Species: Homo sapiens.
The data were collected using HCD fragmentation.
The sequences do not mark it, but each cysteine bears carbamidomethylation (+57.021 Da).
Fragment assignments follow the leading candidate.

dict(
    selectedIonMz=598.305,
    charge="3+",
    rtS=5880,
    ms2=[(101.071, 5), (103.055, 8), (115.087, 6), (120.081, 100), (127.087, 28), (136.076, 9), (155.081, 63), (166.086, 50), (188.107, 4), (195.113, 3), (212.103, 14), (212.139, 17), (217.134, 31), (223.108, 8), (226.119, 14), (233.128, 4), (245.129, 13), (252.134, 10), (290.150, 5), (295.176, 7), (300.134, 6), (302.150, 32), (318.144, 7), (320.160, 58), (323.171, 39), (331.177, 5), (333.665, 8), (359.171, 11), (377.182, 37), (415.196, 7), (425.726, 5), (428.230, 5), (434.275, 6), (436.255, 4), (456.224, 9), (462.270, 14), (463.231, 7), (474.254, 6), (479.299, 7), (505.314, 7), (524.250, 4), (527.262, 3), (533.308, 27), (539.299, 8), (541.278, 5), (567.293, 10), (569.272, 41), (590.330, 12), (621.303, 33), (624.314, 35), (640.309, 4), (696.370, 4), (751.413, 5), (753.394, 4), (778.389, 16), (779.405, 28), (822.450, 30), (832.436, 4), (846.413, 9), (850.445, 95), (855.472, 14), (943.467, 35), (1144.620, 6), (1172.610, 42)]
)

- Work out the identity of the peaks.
  166.086: y_1 +F
223.108: y_2 +G
320.160: y_3 +P
377.182: y_4 +G
524.250: y_5 +F
621.303: y_6 +P
846.413: y_8 +PQ
943.467: y_9 +P
155.081: b_2 +GP
318.144: b_3 +Y
415.196: b_4 +P
569.272: b_6 +PG
779.405: b_8 +PL
850.445: b_9 +A
1172.610: b_12 +PPQ
302.150: y_3-H2O
359.171: y_4-H2O
300.134: b_3-H2O
832.436: b_9-H2O
127.087: a_2
290.150: a_3
541.278: a_6
751.413: a_8
822.450: a_9
1144.620: a_12
195.113: internal PP
212.103: internal GPG
217.134: internal PF-CO
226.119: internal PQ
245.129: internal PF
252.134: internal PPG
323.171: internal PPQ
436.255: internal PGPLA
456.224: internal PFGPG
462.270: internal PPGPL
527.262: internal PQPFG
533.308: internal PPGPLA
567.293: internal PPQPF
624.314: internal PPQPFG
101.071: imm(Q)
120.081: imm(F)
136.076: imm(Y)

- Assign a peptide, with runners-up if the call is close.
  GPYPPGPLAPPQPFGPGF
Estimated probability: 99%

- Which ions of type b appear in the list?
  b2, b3, b4, b6, b8, b9 and b12.

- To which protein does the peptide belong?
  Submaxillary gland androgen-regulated protein 3B (SMR3B, P02814), residues 28 to 45.

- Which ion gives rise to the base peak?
  For m/z 120.081, the assignment is imm(F): the immonium ion of phenylalanine.

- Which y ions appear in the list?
  y1, y2, y3, y4, y5, y6, y8 and y9.